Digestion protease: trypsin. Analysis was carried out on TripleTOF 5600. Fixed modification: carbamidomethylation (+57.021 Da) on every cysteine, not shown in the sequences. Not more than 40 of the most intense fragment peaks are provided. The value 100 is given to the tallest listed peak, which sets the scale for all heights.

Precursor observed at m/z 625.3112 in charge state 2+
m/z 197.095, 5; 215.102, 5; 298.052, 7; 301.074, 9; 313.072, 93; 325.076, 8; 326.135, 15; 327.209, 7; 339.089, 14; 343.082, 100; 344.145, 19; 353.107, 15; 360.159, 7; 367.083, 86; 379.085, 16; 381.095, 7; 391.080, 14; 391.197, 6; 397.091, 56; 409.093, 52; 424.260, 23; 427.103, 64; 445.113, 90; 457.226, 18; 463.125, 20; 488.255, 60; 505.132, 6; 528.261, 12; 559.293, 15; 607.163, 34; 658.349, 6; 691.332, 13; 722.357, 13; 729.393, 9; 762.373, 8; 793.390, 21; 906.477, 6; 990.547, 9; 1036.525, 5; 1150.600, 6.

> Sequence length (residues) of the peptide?
Number of residues: 11.

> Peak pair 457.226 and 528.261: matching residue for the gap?
Gap: 71.035 | Match: alanine (A) | Residue mass: 71.037

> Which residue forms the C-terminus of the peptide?
K, lysine.

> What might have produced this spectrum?
(+42.01)-ATELAYAPPM(+15.99)K
How sure: 0.99

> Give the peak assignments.
391.197 is y3+, 488.255 is y4+, 559.293 is y5+, 722.357 is y6+, 793.390 is y7+, 906.477 is y8+, 215.102 is b2+, 344.145 is b3+, 457.226 is b4+, 528.261 is b5+, 691.332 is b6+, 762.373 is b7+, 729.393 is y7-CH4SO+, 197.095 is b2-H2O+, 326.135 is b3-H2O+

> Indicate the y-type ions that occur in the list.
y3, y4, y5, y6, y7 and y8.

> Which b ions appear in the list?
b2, b3, b4, b5, b6 and b7.